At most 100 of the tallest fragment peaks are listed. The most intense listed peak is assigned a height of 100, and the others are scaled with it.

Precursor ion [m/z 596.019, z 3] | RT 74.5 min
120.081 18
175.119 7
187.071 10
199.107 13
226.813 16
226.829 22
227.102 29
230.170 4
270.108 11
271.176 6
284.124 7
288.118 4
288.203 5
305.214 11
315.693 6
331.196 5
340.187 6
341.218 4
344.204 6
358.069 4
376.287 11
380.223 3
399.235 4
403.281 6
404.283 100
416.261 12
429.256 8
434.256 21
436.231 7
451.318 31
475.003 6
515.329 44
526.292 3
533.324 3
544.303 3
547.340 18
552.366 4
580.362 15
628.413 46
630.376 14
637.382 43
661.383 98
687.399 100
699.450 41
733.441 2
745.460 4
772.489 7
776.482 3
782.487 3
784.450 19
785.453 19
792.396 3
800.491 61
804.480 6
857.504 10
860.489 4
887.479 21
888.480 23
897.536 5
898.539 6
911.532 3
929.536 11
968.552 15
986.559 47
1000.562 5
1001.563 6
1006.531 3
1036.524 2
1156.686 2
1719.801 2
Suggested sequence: [+304.2071]-VPEGIGETAIVQIR
Estimated probability: 99%
Theoretical neutral mass: 1785.0321 Da | Observed mass: 1785.035 Da | Residues the ladder does not order: P2-E3, I5-G6, E7-T8
Matched peaks:
ion	m/z
y1	175.119
y2	288.203
y3	416.261
y4	515.329
y5	628.413
y6	699.450
y8	929.536
b1	404.283
b3	630.376
b4	687.399
b6	857.504
y2-NH3	271.176
y3-NH3	399.235
y8-H2O	911.532
a1	376.287
internal EG	187.071
internal PE-CO	199.107
internal PE	227.102
internal GET-H2O	270.108
internal PEG	284.124
internal GET	288.118
internal IVQ	341.218
whole tag	305.214
Apparently also in the isolation window: [+304.2071]-ELNPELFGEK[+304.2071]/3 at m/z 595.34, with y1 451.318, b2 547.340, y2 580.362, y3 637.382, b3 661.383, y4 784.450, b5 887.479, y5 897.536, b6 1000.562

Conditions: Protein cleavage by trypsin. Instrument | Orbitrap Fusion Lumos.